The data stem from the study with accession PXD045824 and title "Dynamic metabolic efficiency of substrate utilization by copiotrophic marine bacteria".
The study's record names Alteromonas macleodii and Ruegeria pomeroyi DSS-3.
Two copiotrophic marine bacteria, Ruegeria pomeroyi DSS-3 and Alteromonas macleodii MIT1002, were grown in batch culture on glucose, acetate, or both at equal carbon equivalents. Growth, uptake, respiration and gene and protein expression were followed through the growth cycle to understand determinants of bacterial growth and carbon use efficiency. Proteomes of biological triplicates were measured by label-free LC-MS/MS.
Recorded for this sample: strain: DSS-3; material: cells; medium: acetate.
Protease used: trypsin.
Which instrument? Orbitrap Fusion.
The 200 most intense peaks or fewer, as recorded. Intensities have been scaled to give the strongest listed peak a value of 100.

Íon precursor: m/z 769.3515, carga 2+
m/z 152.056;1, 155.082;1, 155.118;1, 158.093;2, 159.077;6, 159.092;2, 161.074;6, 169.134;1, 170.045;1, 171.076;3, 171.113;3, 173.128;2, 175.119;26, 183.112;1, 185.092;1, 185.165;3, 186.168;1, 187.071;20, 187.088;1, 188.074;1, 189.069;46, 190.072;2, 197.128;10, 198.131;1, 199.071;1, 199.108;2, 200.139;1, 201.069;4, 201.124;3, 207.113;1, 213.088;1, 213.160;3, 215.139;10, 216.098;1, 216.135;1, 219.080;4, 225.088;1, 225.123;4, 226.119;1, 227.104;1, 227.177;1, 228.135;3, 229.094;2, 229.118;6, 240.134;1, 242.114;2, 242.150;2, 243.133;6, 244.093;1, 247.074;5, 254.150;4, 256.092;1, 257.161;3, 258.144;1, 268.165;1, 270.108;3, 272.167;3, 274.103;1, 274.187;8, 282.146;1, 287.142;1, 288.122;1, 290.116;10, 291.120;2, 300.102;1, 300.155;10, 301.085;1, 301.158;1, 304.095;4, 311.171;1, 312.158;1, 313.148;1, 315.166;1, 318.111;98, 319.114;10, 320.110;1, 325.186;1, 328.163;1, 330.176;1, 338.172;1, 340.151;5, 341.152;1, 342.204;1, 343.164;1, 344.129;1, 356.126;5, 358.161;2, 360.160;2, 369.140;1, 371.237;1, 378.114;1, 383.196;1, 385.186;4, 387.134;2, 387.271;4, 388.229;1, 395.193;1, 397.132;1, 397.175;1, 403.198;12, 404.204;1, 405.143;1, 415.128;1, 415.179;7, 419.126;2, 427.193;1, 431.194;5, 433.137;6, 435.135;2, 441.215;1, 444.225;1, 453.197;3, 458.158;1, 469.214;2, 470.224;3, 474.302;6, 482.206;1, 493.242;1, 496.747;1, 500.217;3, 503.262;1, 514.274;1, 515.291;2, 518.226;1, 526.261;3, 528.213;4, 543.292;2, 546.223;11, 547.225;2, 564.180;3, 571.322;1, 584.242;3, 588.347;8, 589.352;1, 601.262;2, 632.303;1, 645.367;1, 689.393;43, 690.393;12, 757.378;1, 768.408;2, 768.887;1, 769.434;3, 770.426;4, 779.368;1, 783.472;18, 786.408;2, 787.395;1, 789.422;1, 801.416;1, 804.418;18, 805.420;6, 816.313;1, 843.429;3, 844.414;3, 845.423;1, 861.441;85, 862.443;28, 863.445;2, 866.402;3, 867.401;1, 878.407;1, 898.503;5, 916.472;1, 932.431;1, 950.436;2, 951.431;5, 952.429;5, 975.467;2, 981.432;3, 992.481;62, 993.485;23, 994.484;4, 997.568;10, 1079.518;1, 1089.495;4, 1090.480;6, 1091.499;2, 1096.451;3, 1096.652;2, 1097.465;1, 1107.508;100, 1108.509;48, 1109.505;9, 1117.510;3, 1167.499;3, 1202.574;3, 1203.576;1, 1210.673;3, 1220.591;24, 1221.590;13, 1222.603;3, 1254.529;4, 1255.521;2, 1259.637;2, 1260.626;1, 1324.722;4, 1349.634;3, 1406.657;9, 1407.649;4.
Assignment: MGEIDMGDTNSIVR
Est. probability: 0.99
Modified residues: none; Chemical formula: C61H104N18O24S2; Theoretical neutral mass: 1536.6912 Da; Source protein: Tellurite resistance protein (SPO2986, Q5LP64); Protein's organism: Ruegeria pomeroyi
Matched peaks: 175.119: y1; 274.187: y2; 387.271: y3; 474.302: y4; 588.347: y5; 689.393: y6; 804.418: y7; 861.441: y8; 992.481: y9; 496.747: y9++; 1107.508: y10; 1220.591: y11; 1349.634: y12; 1406.657: y13; 189.069: b2; 318.111: b3; 431.194: b4; 546.223: b5; 158.093: y1-NH3; 257.161: y2-NH3; 571.322: y5-NH3; 786.408: y7-H2O; 787.395: y7-NH3; 843.429: y8-H2O; 844.414: y8-NH3; 1089.495: y10-H2O; 1090.480: y10-NH3; 1202.574: y11-H2O; 300.102: b3-H2O; 528.213: b5-H2O; 161.074: a2; 290.116: a3; 403.198: a4; 518.226: a5; 159.077: int GE-CO; 173.128: int SI-CO; 183.112: int SI-H2O; 185.165: int IV-CO; 187.071: int GE; 201.124: int SI; 213.160: int IV; 215.139: int EI-CO; 216.098: int TN; 219.080: int DM-CO; 225.123: int EI-H2O; 229.118: int ID; 243.133: int EI; 247.074: int DM; 256.092: int GDT-H2O; 274.103: int GDT; 282.146: int GEI-H2O; 300.155: int GEI; 304.095: int DMG; 315.166: int NSI; 340.151: int EID-H2O; 358.161: int EID; 360.160: int IDM; 405.143: int MGDT; 415.179: int GEID; 419.126: int DMGD; 186.168: int IV-CO iso1; 188.074: int GE iso1; 190.072: b2 iso1; 291.120: a3 iso1; 301.158: int GEI iso1; 319.114: b3 iso1; 341.152: int EID-H2O iso1; 404.204: a4 iso1; 547.225: b5 iso1; 589.352: y5 iso1; 690.393: y6 iso1; 805.420: y7 iso1; 845.423: y8-NH3 iso1; 862.443: y8 iso1; 863.445: y8 iso2; 993.485: y9 iso1; 994.484: y9 iso2; 1108.509: y10 iso1; 1109.505: y10 iso2; 1203.576: y11-H2O iso1; 1221.590: y11 iso1; 1222.603: y11 iso2; 1407.649: y13 iso1